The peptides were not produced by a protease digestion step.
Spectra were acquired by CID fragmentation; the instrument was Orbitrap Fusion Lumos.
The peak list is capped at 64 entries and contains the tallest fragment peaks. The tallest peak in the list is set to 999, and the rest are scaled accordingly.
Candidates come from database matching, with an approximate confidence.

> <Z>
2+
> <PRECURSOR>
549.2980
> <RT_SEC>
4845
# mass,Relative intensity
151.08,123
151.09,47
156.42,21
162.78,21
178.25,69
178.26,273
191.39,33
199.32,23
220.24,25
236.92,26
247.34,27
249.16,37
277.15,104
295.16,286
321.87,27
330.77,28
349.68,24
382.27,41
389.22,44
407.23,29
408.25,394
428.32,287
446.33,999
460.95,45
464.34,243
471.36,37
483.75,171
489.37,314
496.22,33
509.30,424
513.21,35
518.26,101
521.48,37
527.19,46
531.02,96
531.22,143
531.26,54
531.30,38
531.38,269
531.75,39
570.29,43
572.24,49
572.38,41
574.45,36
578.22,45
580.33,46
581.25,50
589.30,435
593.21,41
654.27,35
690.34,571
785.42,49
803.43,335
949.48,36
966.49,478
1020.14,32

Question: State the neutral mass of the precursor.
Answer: It comes to 1096.581 Da, via (m/z − 1.00728) × 2.

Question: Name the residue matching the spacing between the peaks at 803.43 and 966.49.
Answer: Measured gap 163.06 versus residue mass 163.06: a match to tyrosine (Y).

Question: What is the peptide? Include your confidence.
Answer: FLQEATLYL - very high

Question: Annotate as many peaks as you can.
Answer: 277.15 is y2-H2O, 295.16 is y2, 389.22 is b3, 408.25 is y3, 509.30 is y4, 518.26 is b4, 580.33 is y5, 589.30 is b5, 690.34 is b6, 785.42 is b7-H2O, 803.43 is b7, 966.49 is b8

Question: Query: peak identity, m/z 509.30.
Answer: m/z 509.30 is y4: the last 4 residues (TLYL), charge 1+.